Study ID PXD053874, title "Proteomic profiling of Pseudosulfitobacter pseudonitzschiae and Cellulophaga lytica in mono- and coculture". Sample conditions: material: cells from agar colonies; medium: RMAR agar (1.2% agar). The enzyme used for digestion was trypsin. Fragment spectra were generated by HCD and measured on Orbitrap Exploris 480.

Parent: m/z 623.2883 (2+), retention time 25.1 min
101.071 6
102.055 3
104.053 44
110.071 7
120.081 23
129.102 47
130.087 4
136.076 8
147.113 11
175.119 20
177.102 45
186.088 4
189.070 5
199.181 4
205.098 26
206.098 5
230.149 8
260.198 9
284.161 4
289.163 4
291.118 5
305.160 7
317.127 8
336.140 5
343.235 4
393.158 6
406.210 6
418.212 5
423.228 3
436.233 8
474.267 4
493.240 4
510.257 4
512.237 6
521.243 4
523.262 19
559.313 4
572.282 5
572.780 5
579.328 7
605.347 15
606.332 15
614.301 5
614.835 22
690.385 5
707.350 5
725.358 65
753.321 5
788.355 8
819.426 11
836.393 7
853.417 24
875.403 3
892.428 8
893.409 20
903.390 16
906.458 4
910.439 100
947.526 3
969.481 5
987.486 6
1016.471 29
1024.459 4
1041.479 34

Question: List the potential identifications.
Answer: GFMGQTTSFNR (99%)

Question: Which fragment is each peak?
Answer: 101.071: immonium Q, 104.053: immonium M, 120.081: immonium F, 175.119: y_1, 177.102: a_2, 186.088: int(GQ), 189.070: int(MG), 205.098: b_2, 206.098: b_2 M+1, 289.163: y_2, 317.127: int(MGQ), 336.140: b_3, 393.158: b_4, 436.233: y_3, 512.237: y_9-H2O(2+), 521.243: y_9(2+), 523.262: y_4, 707.350: y_6-H2O, 725.358: y_6, 836.393: y_7-NH3, 853.417: y_7, 892.428: y_8-H2O, 893.409: y_8-NH3, 910.439: y_8, 1024.459: y_9-NH3, 1041.479: y_9